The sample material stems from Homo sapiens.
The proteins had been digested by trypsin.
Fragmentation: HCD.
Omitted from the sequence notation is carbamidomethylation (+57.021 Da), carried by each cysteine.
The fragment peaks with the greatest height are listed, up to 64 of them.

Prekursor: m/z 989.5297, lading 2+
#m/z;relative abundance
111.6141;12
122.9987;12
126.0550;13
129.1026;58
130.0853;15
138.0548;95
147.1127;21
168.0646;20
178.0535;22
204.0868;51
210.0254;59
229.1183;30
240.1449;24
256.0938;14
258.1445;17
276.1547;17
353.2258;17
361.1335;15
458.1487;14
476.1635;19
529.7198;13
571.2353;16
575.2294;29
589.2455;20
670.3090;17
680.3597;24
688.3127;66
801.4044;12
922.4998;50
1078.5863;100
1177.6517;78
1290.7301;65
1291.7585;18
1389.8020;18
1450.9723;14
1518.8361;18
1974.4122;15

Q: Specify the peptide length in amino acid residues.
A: It contains 18 residues.

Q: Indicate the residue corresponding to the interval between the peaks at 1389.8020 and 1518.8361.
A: Spacing 129.0341 -> glutamate (E), residue mass 129.0426.

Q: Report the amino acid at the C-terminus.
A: Lysine, K.

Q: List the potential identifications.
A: IDSGSEVIVGVNKYQLEK
ID confidence: near certain, 99%

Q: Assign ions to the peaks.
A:
m/z 1078.5863: y9
m/z 1177.6517: y10
m/z 688.3127: b7
m/z 1290.7301: y11
m/z 129.1026: y1-H2O
m/z 922.4998: y7
m/z 229.1183: b2
m/z 680.3597: y5
m/z 147.1127: y1
m/z 589.2455: b6
m/z 1518.8361: y13
m/z 1389.8020: y12
m/z 670.3090: b7-H2O
m/z 258.1445: y2-H2O
m/z 276.1547: y2
m/z 571.2353: b6-H2O
m/z 361.1335: internal SGSE
m/z 130.0853: y1-NH3
m/z 801.4044: b8

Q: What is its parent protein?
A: Methylmalonyl-CoA mutase, mitochondrial (MMUT, P22033), residues 479 to 496.

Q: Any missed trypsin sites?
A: The number of missed sites is 1: after K13.

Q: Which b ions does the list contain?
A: b2, b6, b7 and b8.

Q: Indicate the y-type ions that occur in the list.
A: y1, y2, y5, y7, y9, y10, y11, y12 and y13.